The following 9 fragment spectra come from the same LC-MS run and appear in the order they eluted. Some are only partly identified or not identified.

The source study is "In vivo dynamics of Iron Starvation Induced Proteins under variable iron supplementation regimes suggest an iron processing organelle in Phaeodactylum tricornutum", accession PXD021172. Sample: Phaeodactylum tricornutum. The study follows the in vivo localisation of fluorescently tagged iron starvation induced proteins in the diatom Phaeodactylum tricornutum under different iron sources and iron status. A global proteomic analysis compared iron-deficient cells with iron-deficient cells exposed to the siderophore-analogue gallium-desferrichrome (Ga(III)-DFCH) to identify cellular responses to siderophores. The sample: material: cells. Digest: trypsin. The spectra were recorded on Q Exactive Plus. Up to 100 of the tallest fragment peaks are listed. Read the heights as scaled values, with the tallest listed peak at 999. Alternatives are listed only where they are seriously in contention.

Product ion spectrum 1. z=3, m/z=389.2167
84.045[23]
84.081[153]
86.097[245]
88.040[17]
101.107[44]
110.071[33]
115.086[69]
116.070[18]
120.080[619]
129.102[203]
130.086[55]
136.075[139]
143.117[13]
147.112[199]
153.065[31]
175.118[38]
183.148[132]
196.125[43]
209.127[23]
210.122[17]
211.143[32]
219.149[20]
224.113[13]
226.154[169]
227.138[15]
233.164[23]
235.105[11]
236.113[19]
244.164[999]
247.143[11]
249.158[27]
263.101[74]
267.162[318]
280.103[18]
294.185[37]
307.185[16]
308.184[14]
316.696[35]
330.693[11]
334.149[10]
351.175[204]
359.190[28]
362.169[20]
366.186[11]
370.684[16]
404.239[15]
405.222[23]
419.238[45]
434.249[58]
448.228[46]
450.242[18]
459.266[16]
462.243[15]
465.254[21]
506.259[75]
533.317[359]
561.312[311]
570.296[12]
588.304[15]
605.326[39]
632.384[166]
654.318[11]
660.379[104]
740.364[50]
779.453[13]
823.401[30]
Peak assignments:
84.045 → immonium Q-NH3
84.081 → immonium K-NH3
88.040 → immonium D
101.107 → immonium K
110.071 → immonium H
120.080 → immonium F
129.102 → y1-H2O
130.086 → y1-NH3
147.112 → y1
210.122 → b2-H2O
219.149 → int VF-CO
226.154 → y2-H2O
227.138 → y2-NH3
235.105 → int FD-CO
244.164 → y2
247.143 → int VF
263.101 → int FD
330.693 → b6++
359.190 → y3
362.169 → int VFD
434.249 → a4
462.243 → b4
506.259 → y4
533.317 → a5
561.312 → b5
588.304 → y5-NH3
605.326 → y5
632.384 → a6
660.379 → b6
Best hit: QVHPVVFDPK
Assignment confidence: firm, 99%
Matched intensity: 68%
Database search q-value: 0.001
Species: Phaeodactylum tricornutum

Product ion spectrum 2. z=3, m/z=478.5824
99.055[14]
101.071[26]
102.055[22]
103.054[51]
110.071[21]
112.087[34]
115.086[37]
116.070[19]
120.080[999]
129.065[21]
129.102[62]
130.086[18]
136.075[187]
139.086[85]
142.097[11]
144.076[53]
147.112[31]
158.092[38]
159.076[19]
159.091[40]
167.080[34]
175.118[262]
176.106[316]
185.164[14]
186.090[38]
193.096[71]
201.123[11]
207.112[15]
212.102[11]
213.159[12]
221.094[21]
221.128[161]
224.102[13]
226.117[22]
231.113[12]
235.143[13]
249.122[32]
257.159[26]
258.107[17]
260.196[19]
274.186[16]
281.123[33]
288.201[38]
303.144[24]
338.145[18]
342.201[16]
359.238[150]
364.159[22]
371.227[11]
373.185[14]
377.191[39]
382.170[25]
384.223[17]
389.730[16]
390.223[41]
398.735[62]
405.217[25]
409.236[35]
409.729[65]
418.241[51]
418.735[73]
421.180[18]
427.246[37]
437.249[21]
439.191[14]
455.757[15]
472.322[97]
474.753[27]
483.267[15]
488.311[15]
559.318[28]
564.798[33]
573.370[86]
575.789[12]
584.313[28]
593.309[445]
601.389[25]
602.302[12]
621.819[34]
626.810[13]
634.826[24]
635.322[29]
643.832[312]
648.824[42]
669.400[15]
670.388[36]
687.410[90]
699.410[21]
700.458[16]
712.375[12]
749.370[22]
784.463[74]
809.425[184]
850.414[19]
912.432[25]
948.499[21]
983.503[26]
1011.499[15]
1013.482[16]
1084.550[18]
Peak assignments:
101.071 → immonium Q
112.087 → immonium R-NH3
120.080 → immonium F
136.075 → immonium Y
158.092 → y1-NH3
159.076 → int TG
175.118 → y1
221.128 → a2
226.117 → int PQ
231.113 → b2-H2O
249.122 → b2
257.159 → y2-NH3
274.186 → y2
373.185 → int PQF
377.191 → int GYR
405.217 → y6++
437.249 → y3
474.753 → y7-NH3++
483.267 → y7++
564.798 → y8++
584.313 → y4
593.309 → y9++
634.826 → y10-H2O++
635.322 → y10-NH3++
643.832 → y10++
712.375 → y5
809.425 → y6
850.414 → b7
948.499 → y7-NH3
Best hit: FTGYRPQFYVR
Assignment confidence: firm, 99%
Matched intensity: 54%
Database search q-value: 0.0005
Species: Phaeodactylum tricornutum

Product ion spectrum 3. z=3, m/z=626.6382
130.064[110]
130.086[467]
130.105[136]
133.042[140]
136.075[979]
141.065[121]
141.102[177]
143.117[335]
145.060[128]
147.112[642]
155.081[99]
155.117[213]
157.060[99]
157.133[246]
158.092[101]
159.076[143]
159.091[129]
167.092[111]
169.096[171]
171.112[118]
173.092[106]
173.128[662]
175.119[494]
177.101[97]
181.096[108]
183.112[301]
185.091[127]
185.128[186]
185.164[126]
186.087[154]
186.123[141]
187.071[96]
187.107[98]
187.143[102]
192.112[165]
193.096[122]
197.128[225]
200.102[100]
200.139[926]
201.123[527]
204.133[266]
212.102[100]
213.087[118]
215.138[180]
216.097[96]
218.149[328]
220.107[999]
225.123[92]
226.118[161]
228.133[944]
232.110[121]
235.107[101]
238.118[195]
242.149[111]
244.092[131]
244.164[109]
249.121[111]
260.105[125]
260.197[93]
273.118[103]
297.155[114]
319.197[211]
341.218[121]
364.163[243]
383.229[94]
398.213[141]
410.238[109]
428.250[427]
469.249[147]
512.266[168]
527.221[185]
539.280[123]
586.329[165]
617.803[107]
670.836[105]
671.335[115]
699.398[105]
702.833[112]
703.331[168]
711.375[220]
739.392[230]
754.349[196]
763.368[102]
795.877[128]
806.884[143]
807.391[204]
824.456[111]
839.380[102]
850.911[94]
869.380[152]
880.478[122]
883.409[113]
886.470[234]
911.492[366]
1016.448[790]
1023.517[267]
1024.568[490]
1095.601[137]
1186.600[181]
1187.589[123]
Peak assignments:
130.086 → y1-NH3
136.075 → immonium Y
147.112 → y1
173.128 → a2
183.112 → b2-H2O
200.139 → y2-H2O
201.123 → b2
218.149 → y2
273.118 → int SGQ
319.197 → y3
512.266 → y9++
539.280 → y5
670.836 → y12-CH4SO++
671.335 → y12-CH4SO++ isotope
702.833 → y12++
703.331 → y12++ isotope
739.392 → y7
886.470 → y8
1023.517 → y9
Best hit: LSSGQAM(ox)YHFLSGYTAK picked at isotope +1
Assignment confidence: good, 95%
Matched intensity: 31%
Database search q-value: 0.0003
Species: Phaeodactylum tricornutum

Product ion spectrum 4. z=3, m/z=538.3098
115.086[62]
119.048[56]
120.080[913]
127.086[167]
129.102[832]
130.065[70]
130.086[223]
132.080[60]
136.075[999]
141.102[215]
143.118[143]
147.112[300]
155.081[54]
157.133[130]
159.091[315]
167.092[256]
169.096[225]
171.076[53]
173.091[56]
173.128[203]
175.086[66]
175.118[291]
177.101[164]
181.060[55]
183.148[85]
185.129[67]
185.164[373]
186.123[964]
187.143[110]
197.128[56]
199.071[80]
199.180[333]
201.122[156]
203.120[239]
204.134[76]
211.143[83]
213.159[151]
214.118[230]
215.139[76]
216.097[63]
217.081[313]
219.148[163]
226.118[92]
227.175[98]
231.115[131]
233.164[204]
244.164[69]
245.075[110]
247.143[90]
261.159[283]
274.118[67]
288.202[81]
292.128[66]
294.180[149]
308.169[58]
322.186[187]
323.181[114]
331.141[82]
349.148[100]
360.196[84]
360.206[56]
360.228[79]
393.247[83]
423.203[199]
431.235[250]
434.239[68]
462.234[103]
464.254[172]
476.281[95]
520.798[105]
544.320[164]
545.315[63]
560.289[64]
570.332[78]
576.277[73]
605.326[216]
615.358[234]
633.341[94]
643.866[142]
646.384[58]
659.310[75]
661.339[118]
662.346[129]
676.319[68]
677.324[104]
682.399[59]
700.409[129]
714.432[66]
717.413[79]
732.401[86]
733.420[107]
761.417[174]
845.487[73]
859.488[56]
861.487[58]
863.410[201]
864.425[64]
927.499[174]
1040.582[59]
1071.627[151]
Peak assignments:
120.080 → immonium F
129.102 → y1-H2O
130.086 → y1-NH3
147.112 → y1
186.123 → a2
197.128 → y3++
214.118 → b2
294.180 → y2
360.228 → int VLF
393.247 → y3
464.254 → y7++
520.798 → y8++
544.320 → b9-H2O++
570.332 → y9++
605.326 → y5
643.866 → y10++
700.409 → y11++
733.420 → y6
927.499 → y7
1040.582 → y8
Best hit: NVLFVIH(cam)KPDVFK
Assignment confidence: fair, 75%
Also possible: none of these [speculative, 25%]

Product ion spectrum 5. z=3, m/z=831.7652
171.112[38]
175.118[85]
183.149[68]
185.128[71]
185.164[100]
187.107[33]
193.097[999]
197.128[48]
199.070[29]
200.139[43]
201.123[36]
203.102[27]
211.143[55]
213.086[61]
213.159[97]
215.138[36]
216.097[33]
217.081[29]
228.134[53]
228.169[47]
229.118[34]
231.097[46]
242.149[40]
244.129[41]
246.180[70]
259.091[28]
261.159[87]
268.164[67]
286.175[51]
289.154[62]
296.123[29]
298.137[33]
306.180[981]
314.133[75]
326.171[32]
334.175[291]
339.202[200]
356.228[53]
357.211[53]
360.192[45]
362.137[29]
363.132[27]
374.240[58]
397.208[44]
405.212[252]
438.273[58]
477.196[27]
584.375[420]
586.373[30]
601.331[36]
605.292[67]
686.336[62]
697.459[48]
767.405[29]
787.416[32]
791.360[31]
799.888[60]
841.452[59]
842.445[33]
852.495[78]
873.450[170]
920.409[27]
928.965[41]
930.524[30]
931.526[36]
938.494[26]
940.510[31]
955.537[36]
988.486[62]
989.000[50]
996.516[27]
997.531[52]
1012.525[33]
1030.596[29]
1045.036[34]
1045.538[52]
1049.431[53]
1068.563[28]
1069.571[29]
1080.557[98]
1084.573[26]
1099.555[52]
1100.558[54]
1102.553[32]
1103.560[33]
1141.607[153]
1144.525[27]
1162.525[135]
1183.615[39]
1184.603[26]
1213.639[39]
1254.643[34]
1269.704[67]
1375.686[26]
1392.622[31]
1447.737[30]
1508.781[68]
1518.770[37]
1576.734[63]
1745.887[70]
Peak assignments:
183.149 → int IP-CO
185.128 → int LA
193.097 → a1
197.128 → int LT-H2O
199.070 → int DT-H2O
200.139 → int QV-CO
203.102 → int TE-CO
211.143 → int IP
213.086 → int PD
215.138 → int LT
217.081 → int DT
228.134 → int QV
228.169 → y2-H2O
231.097 → int TE
242.149 → int LQ
246.180 → y2
259.091 → int EE
268.164 → int ALT-H2O
286.175 → int ALT
296.123 → int PDT-H2O
306.180 → a2
314.133 → int PDT
334.175 → b2
339.202 → int PLQ
356.228 → y3-H2O
357.211 → y3-NH3
374.240 → y3
405.212 → b3
438.273 → int PLQV
477.196 → int PDTY
584.375 → y5
601.331 → b5-H2O
605.292 → int PDTYK
697.459 → y6
767.405 → y13++
873.450 → y15++
928.965 → y16-H2O++
955.537 → y8
988.486 → y17++
1045.036 → y18++
1045.538 → y18++ isotope
1080.557 → y19++
1084.573 → y9
1141.607 → y10
1269.704 → y11
1745.887 → y15
Best hit: (cam)-YLALTEPDTYKGEEEIPLQVK
Assignment confidence: fair, 70%
Also possible: none of these [speculative, 30%]

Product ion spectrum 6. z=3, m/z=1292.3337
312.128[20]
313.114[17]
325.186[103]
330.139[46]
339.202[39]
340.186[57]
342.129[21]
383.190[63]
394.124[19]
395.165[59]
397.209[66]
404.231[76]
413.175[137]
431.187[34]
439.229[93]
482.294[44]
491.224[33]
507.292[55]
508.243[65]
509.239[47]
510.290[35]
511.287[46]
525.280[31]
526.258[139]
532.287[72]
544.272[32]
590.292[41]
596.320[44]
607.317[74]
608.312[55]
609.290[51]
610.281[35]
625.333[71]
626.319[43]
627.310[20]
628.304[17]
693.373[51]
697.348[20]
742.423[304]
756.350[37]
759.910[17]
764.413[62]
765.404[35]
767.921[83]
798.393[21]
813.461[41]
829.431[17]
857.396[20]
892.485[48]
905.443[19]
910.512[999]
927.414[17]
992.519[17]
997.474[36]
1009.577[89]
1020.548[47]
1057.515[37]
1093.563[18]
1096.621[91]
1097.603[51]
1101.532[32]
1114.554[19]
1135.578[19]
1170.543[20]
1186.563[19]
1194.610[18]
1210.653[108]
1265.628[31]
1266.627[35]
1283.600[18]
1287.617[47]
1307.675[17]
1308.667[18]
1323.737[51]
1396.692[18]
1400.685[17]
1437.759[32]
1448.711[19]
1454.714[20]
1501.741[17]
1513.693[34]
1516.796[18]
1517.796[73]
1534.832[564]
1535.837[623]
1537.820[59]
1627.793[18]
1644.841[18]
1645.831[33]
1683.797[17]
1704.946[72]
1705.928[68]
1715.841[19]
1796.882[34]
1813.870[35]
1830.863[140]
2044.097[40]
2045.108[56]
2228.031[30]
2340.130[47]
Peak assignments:
312.128 → b3-H2O
313.114 → b3-NH3
325.186 → int IPN
330.139 → b3
339.202 → int APLG
340.186 → int PEI
342.129 → int DPE
383.190 → int PVAD
397.209 → int PEIG
404.231 → y3
413.175 → b4-H2O
431.187 → b4
439.229 → int PNLN
507.292 → int PAPLGA
510.290 → int PEIGI
525.280 → int PLGAW
526.258 → b5-H2O
532.287 → y5
544.272 → b5
596.320 → int PLGAWA
609.290 → int PVADPE
625.333 → int PNLNSV
627.310 → b6-H2O
742.423 → y7
756.350 → b7-H2O
767.921 → y15++
813.461 → y8
857.396 → b8-H2O
910.512 → y9
1009.577 → y10
1096.621 → y11
1210.653 → y12
1323.737 → y13
1517.796 → y15-NH3
1534.832 → y15
1535.837 → y15 isotope
1627.793 → b16-NH3
1704.946 → y17
1715.841 → b17
1830.863 → b18
2044.097 → y20
2045.108 → y20 isotope
2340.130 → b23
Best hit: NNTTLTETSATADKPVADPEIGIPNLNSVPAPLGAWAK picked at isotope +1
Assignment confidence: good, 90%
Matched intensity: 72%
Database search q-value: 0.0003
Species: Phaeodactylum tricornutum

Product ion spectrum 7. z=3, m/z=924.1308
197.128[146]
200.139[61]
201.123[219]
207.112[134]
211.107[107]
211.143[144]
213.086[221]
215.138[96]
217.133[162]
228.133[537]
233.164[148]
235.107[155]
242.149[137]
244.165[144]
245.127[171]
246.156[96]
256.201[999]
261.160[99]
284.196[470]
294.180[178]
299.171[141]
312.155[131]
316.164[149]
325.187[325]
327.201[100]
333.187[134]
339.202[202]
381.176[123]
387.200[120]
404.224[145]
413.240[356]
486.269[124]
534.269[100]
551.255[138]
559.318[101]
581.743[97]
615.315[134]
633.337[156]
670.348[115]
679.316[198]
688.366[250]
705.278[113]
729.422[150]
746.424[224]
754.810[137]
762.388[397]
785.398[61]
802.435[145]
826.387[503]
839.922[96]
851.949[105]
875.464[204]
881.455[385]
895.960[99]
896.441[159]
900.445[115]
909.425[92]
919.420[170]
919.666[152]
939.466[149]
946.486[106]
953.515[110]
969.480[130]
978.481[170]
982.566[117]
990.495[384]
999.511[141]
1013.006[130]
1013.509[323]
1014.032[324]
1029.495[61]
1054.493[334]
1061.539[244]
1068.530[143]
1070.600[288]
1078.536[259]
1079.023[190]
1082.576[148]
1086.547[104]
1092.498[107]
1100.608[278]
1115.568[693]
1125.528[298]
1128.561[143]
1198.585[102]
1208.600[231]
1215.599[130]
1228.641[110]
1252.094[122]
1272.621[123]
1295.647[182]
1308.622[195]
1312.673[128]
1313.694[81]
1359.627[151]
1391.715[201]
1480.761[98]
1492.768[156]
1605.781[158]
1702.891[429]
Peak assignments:
246.156 → y2
256.201 → a2
284.196 → b2
312.155 → int PDV
316.164 → y3-NH3
333.187 → y3
387.200 → y4-NH3
404.224 → y4
413.240 → b3
551.255 → y5
615.315 → y6-CH4SO
679.316 → y6
688.366 → int PVKESF
762.388 → y7-CH4SO
826.387 → y7
875.464 → y8-CH4SO
909.425 → y16++
939.466 → y8
953.515 → b8
990.495 → y9-CH4SO
1054.493 → y9
1061.539 → y10-CH4SO
1082.576 → b9-H2O
1100.608 → b9
1125.528 → y10
1208.600 → y11-CH4SO
1295.647 → b11-NH3
1312.673 → b11
1359.627 → y12
1480.761 → b13-H2O
Best hit: (cam)-LLEPVKESFPDVSFADIFQM(ox)ASAR
Assignment confidence: fair, 75%
Also possible: none of these [speculative, 25%]

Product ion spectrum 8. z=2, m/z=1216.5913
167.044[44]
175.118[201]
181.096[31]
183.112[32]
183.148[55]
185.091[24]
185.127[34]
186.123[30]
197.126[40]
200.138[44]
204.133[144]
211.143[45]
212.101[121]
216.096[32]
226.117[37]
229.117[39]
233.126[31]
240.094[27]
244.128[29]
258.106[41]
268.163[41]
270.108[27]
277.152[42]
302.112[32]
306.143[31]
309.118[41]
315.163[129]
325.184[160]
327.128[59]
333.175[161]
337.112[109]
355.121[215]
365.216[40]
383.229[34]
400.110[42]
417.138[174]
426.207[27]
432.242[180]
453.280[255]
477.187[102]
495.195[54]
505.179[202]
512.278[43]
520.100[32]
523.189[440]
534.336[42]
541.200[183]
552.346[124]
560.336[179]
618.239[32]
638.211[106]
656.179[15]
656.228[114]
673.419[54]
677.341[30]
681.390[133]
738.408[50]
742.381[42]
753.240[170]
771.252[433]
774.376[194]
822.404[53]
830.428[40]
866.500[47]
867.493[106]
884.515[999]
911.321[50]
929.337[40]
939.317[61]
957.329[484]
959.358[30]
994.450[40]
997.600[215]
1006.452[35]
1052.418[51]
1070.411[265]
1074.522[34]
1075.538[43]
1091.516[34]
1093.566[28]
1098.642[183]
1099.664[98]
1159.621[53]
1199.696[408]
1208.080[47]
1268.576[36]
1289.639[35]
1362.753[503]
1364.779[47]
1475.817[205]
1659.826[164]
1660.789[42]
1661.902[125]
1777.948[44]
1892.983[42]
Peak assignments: no assignments
Best hit: no reliable match

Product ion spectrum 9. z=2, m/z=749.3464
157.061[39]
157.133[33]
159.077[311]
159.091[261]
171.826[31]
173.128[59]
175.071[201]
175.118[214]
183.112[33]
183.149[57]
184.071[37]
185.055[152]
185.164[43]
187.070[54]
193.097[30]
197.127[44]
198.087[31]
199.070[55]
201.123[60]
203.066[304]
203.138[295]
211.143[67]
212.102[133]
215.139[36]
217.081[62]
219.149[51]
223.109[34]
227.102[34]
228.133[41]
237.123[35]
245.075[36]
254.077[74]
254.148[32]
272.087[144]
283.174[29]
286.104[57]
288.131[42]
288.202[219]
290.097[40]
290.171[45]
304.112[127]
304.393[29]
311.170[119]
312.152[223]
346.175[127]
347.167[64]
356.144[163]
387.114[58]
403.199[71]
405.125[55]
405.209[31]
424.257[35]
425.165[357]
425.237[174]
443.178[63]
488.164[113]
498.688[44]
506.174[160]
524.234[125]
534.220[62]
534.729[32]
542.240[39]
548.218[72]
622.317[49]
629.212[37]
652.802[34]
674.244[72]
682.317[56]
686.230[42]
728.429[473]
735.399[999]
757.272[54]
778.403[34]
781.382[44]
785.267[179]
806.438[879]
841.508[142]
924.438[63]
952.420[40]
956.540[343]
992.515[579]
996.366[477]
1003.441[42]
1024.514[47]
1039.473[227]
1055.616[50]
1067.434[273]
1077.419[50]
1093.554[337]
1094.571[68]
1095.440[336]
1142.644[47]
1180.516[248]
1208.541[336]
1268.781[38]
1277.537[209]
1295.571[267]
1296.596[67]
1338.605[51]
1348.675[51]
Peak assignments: no assignments
Best hit: none found